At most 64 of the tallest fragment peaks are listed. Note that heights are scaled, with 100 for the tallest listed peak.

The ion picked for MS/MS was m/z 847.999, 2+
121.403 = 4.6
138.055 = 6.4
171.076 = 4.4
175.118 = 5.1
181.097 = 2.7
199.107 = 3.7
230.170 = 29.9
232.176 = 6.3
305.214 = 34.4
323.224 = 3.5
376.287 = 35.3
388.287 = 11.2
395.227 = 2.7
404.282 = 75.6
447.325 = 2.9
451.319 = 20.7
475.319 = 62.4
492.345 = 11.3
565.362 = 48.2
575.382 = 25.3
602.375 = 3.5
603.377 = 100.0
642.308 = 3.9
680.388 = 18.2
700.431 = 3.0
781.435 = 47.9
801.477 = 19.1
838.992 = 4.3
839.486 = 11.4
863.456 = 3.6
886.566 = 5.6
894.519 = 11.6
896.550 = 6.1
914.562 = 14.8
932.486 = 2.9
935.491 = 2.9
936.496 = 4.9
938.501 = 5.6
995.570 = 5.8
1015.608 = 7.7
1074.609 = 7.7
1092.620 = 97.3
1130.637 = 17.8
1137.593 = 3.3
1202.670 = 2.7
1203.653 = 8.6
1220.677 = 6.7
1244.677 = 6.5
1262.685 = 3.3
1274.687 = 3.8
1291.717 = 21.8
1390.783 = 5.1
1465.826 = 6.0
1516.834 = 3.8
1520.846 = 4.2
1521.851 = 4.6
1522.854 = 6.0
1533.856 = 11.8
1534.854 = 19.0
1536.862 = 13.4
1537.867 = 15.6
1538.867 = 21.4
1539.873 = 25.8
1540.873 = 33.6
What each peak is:
181.097 internal PT-H2O
199.107 internal PT
305.214 intact tag
376.287 a1
404.282 b1
447.325 a2
451.319 y1
475.319 b2
565.362 y2
575.382 a3
603.377 b3
642.308 internal PTITDN
680.388 y3
700.431 b4
781.435 y4
801.477 b5
838.992 prec-H2O 2+
839.486 prec-NH3 2+
886.566 a6
894.519 y5
896.550 b6-H2O
914.562 b6
995.570 y6
1015.608 b7
1074.609 y7-H2O
1092.620 y7
1130.637 b8
1202.670 y8-H2O
1203.653 y8-NH3
1220.677 y8
1244.677 b9
1274.687 y9-NH3
1291.717 y9
Suggested sequence: (tmtpro)-VAQPTITDNK(tmtpro) (confidence 0.99)
Modifications: a TMTpro tag on the N-terminus and a TMTpro tag on K10
Elemental formula: C62[13C]14H129N15[15N]4O23
Calculated mass: 1693.9860 Da
Intensity explained: 72%
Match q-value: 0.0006
Protein: Filamin-A (FLNA, P21333)
Location: 1815-1824
Observed mass: 1693.983 Da

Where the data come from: The sample was obtained from Homo sapiens. Proteins were cut into peptides with trypsin. For these measurements the instrument was Orbitrap Exploris 480 and fragmentation was done by HCD.